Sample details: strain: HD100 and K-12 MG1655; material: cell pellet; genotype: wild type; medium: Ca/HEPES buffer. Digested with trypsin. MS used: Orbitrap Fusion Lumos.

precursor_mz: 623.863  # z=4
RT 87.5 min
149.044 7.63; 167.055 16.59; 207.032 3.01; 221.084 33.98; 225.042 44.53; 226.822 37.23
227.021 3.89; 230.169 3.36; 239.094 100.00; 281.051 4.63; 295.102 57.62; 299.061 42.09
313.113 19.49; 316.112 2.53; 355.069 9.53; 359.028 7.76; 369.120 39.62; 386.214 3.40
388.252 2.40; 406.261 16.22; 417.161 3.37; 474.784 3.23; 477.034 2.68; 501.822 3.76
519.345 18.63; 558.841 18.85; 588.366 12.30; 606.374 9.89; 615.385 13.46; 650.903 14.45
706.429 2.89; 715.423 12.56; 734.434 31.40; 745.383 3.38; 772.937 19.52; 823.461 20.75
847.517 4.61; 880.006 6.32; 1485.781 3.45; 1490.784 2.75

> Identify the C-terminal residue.
Arginine, symbol R.

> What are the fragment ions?
386.21 y3 +NPR, 501.82 y6++ +ALK[TMTpro], 558.84 y7++ +N, 615.39 y8++ +I, 650.90 y9++ +A, 715.42 y10++ +E, 772.94 y11++ +D, 823.46 y12++ +T, 880.01 y13++ +L, 406.26 b1 +[TMTpro]-T, 519.35 b2 +I, 606.37 b3 +S, 734.43 b4 +Q, 847.52 b5 +L, 1490.78 b11, 588.37 b3-H2O, 316.11 int DEA, 417.16 int TDEA

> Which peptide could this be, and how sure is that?
[TMTpro]-TISQLTDEAINALK[TMTpro]NPR - almost certain

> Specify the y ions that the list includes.
y3, y6, y7, y8, y9, y10, y11, y12 and y13.

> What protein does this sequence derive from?
Uncharacterized protein (Bd0790, Q6MPQ7), residues 98 to 114.